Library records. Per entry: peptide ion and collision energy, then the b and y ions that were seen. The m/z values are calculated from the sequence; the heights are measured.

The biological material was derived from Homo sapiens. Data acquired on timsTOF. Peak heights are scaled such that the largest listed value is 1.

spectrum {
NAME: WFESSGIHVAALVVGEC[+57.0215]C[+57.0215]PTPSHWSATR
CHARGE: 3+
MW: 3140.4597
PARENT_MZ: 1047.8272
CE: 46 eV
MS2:
334.155 : 0.53 [b2]
379.191 : 0.40 [y6^2]
434.236 : 0.38 [y4]
463.198 : 0.59 [b3]
471.233 : 0.99 [y8^2]
570.283 : 0.56 [y10^2]
620.315 : 0.07 [y5]
649.830 : 0.59 [b12^2]
650.299 : 0.52 [y11^2]
694.283 : 0.65 [b6]
730.314 : 0.14 [y12^2]
757.374 : 0.49 [y6]
794.835 : 0.78 [y13^2]
807.367 : 0.07 [b7]
844.406 : 0.26 [y7]
872.880 : 0.29 [y15^2]
922.414 : 0.34 [y16^2]
941.459 : 0.47 [y8]
978.956 : 1.00 [y17^2]
1014.475 : 0.59 [y18^2]
1049.994 : 0.54 [y19^2]
1050.488 : 0.50 [b19^2]
1099.528 : 0.44 [y20^2]
1139.559 : 0.35 [y10]
1168.057 : 0.60 [y21^2]
1185.569 : 0.28 [b11]
1253.110 : 0.94 [y23^2]
1299.590 : 0.27 [y11]
}

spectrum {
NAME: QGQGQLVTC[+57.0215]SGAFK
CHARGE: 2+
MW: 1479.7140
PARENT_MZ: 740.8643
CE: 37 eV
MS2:
294.181 : 0.89 [y2]
314.146 : 0.29 [b3]
365.218 : 0.27 [y3]
371.167 : 0.27 [b4]
422.240 : 0.37 [y4]
499.226 : 0.32 [b5]
509.272 : 0.49 [y5]
612.310 : 0.16 [b6]
669.302 : 0.28 [y6]
711.378 : 0.41 [b7]
770.350 : 1.00 [y7]
812.426 : 0.51 [b8]
869.419 : 0.46 [y8]
982.503 : 0.36 [y9]
1110.561 : 0.14 [y10]
1167.583 : 0.37 [y11]
1187.547 : 0.20 [b12]
1352.663 : 0.22 [y13]
}

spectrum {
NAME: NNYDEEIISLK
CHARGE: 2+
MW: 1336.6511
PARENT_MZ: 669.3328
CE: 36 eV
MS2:
229.093 : 0.18 [b2]
347.229 : 1.00 [y3]
392.156 : 0.90 [b3]
460.313 : 0.41 [y4]
702.440 : 0.35 [y6]
831.482 : 0.80 [y7]
878.353 : 0.23 [b7]
946.509 : 0.33 [y8]
1109.573 : 0.23 [y9]
}

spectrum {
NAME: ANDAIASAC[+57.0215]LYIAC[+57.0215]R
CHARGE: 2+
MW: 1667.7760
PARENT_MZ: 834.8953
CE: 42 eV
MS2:
301.114 : 0.83 [b3]
643.305 : 0.38 [b7]
682.334 : 0.08 [y5]
714.342 : 0.54 [b8]
795.418 : 1.00 [y6]
955.449 : 0.45 [y7]
1026.486 : 0.40 [y8]
1184.555 : 0.23 [y10]
1297.639 : 0.36 [y11]
}

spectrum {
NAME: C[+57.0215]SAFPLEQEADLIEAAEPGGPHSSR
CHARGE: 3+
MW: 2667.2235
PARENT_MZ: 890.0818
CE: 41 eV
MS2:
319.107 : 0.63 [b3]
676.312 : 0.80 [b6]
794.390 : 0.32 [y8]
923.433 : 0.47 [y9]
932.445 : 0.83 [y18^2]
1053.509 : 0.70 [y20^2]
1065.507 : 0.38 [y11]
1102.035 : 1.00 [y21^2]
1194.550 : 0.37 [y12]
1211.088 : 0.81 [y23^2]
}